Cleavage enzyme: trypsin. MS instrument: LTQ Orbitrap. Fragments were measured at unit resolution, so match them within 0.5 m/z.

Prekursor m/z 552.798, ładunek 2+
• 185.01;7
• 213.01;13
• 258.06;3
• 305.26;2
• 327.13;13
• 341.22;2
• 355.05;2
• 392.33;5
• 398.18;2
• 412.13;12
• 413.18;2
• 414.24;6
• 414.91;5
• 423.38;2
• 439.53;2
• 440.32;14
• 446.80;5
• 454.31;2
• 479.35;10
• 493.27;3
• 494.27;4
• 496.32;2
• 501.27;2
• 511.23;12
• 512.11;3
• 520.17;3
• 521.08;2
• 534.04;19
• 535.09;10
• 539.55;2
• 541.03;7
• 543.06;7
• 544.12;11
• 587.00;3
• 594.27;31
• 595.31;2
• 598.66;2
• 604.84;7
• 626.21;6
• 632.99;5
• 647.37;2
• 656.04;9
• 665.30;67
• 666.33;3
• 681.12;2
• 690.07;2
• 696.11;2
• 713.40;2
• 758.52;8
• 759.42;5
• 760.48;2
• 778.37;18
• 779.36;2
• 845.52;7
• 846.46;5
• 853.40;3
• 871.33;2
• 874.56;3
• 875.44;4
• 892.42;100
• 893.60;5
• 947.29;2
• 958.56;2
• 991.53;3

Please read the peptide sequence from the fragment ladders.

In neutral form, the 2+ precursor at m/z 552.798 has a mass of 1103.581 Da.

y fragments, read from the C-terminus, starting with one water and one proton (19.018):
y(n) 305.26: +286.24 = a gap, not read here
y(n) 392.33: +87.07 = S
y(n) 479.35: +87.02 = S
y(n) 594.27: +114.92 = D
y(n) 665.30: +71.03 = A
y(n) 778.37: +113.07 = L/I
y(n) 892.42: +114.05 = N
y(n) 991.53: +99.11 = V
End of the y ladder to MH+: 113.06 = L/I

From a start of one proton (1.007), the b ions read from the N-terminal end:
b2 213.01: +212.00 = a gap that could be D + P, or L/I + V
b3 327.13: +114.12 = N
b4 440.32: +113.19 = L/I
b5 511.23: +70.91 = A
b6 626.21: +114.98 = D
b7 713.40: +87.19 = S
b(n) 958.56: +245.16 = a gap that could be M + N
The whole peptide (MH+ - H2O) lies 128.02 above the last b ion, matching K/Q

Between the cleavages of b 958.56 and y 305.26, by the precursor mass: 158.22 = a gap that could be A + S, or G + T

Reading, N- to C-terminus: LVNLADSS<158.22>(K/Q) (unresolved stretches are given as masses). Any L could be I.

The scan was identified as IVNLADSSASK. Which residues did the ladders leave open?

Gap 158.22 -> AS (158.069)
Whole peptide: calculated 1103.582 Da, measured 1103.581.

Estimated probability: 99%
Peak labels:
305.26: y3 +ASK
392.33: y4 +S
479.35: y5 +S
594.27: y6 +D
665.30: y7 +A
778.37: y8 +L
892.42: y9 +N
446.80: y9(2+)
991.53: y10 +V
496.32: y10(2+)
213.01: b2 +IV
327.13: b3 +N
440.32: b4 +L
511.23: b5 +A
626.21: b6 +D
713.40: b7 +S
958.56: b10 +SAS
647.37: y7-H2O
874.56: y9-H2O
875.44: y9-NH3
493.27: b5-H2O
494.27: b5-NH3
853.40: b9-H2O
185.01: a2
412.13: a4
544.12: precursor-H2O(2+)
512.11: b5+i
595.31: y6+i
666.33: y7+i
779.36: y8+i
893.60: y9+i